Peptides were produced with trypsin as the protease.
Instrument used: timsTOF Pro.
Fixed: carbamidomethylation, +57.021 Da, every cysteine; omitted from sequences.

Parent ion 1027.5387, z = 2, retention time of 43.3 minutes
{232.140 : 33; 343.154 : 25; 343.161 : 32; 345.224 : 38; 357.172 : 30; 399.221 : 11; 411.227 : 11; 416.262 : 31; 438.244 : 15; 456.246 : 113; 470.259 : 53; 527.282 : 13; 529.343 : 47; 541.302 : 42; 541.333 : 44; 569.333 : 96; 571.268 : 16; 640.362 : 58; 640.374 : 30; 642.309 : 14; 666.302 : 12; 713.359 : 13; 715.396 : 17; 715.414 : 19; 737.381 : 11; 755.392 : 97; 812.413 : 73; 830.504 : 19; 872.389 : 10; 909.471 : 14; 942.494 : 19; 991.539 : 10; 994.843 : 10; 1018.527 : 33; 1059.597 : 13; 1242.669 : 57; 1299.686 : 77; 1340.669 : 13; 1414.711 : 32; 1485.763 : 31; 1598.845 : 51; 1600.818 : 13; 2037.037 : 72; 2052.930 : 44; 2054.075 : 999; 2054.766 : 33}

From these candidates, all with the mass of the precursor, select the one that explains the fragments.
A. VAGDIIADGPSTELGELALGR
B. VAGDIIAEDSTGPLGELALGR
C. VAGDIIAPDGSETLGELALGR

A, that is, VAGDIIADGPSTELGELALGR. How many b and y ions does each candidate match? 18 for A, 13 for B and 14 for C.

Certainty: secure
Fragment matches:
p: 2054.075
b(5): 456.246
b(8): 755.392
b(6): 569.333
y(13): 1299.686
b(9): 812.413
b(7): 640.362
y(12): 1242.669
y(16): 1598.845
y(5): 529.343
a(6): 541.333
y(3): 345.224
y(2): 232.140
p-H2O^2: 1018.527
b(4): 343.161
y(14): 1414.711
y(15): 1485.763
y(4): 416.262
y(6)-H2O: 640.374
y(19)^2: 942.494
y(7): 715.414
b(10): 909.471
b(8)-H2O: 737.381
internal GDII: 399.221